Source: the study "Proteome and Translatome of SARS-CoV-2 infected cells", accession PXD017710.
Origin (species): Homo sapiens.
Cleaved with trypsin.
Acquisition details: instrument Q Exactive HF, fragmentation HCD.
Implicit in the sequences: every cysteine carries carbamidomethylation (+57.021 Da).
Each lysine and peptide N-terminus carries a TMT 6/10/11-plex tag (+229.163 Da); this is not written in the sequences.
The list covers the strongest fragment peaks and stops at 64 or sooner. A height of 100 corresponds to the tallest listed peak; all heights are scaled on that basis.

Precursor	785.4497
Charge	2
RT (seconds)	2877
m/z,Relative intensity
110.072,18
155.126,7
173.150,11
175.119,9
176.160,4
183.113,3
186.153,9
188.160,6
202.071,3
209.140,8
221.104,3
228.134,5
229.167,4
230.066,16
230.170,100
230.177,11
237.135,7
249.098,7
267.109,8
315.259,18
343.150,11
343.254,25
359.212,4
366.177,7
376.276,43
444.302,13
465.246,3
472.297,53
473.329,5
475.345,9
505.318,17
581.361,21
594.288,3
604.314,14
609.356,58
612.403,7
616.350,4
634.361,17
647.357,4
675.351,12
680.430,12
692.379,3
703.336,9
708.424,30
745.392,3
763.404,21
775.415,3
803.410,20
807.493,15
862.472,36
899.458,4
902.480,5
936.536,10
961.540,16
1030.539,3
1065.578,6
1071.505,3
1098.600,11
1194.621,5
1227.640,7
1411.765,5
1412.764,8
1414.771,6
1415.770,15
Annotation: 376.276 y(1) +K | 505.318 y(2) +E | 634.361 y(3) +E | 763.404 y(4) +E | 862.472 y(5) +V | 961.540 y(6) +V | 1098.600 y(7) +H | 1227.640 y(8) +E | 343.254 b(1) +L | 472.297 b(2) +E | 609.356 b(3) +H | 708.424 b(4) +V | 807.493 b(5) +V | 936.536 b(6) +E | 1065.578 b(7) +E | 1194.621 b(8) +E | 616.350 y(3)-H2O | 745.392 y(4)-H2O | 315.259 a(1) | 444.302 a(2) | 581.361 a(3) | 680.430 a(4) | 209.140 internal HV-CO | 237.135 internal HV | 249.098 internal EH-H2O | 267.109 internal EH | 366.177 internal EHV | 465.246 internal EHVV | 110.072 imm. H | 230.170 tag ion
Likeliest peptide: LEHVVEEEK, very high, 99%
Modified residues: only the fixed ones | Intensity explained: 71% | Cleavages seen: 8 of 8 | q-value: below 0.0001 | Source protein: Replication factor C subunit 5 (RFC5, P40937) | Position in protein: 186-194 | Species: Homo sapiens | Observed mass: 1568.885 Da